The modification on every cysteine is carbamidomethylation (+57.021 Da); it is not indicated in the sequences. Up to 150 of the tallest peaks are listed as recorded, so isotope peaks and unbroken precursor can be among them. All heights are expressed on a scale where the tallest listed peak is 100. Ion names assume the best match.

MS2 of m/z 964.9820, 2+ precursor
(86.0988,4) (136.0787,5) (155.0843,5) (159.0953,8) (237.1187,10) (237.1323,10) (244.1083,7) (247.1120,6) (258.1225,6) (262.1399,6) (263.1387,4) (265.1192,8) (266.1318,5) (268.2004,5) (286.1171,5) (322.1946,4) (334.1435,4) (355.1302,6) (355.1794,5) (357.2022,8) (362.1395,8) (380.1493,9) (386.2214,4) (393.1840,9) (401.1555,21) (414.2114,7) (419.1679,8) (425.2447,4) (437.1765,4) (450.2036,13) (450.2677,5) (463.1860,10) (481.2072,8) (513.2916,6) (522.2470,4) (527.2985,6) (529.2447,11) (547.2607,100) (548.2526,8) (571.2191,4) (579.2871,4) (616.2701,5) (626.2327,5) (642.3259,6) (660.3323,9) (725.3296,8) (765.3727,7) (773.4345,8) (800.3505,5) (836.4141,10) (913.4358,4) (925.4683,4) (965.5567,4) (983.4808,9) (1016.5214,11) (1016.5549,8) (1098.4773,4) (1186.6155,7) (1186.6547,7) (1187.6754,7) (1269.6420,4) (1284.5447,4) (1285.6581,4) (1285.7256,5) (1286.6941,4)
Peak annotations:
* 86.0988 = immonium L/I
* 136.0787 = immonium Y
* 159.0953 = immonium W
* 237.1187 = a2
* 244.1083 = internal GW
* 247.1120 = b2-H2O
* 262.1399 = y2
* 263.1387 = internal YV
* 265.1192 = b2
* 362.1395 = b3-H2O
* 380.1493 = b3
* 393.1840 = y3
* 450.2036 = y4
* 463.1860 = b4-H2O
* 529.2447 = y5-H2O
* 547.2607 = y5
* 642.3259 = y6-H2O
* 660.3323 = y6
* 725.3296 = b6-H2O
* 773.4345 = y7
* 800.3505 = b7
* 913.4358 = b8
* 1016.5214 = y9
* 1186.6155 = y11
* 1269.6420 = b11
* 1285.7256 = y12
Best candidate: TYDTYVGIGWLIPGMDK
Probability correct: 0.99
Other possibilities: -
Chemical formula: C90H133N19O26S; Intensity explained: 54%; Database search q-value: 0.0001; Protein match: Peptidyl-prolyl cis-trans isomerase FKBP9 (FKBP9, O95302); Location: 192-208; Taxon: Homo sapiens; Precursor neutral mass: 1927.949 Da; Residues the ladder does not order: T1-Y2, T4-Y5, G9-W10, D16-K17

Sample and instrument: Sample from Homo sapiens. Deep one-shot shotgun proteome profiling of an adult human dermal fibroblast cell line using a two-meter monolithic silica C18 capillary column without prefractionation. Triplicate measurements were merged to build a customised protein database for a project on iPS cells. The enzyme used for digestion was trypsin. Acquisition instrument: TripleTOF 5600.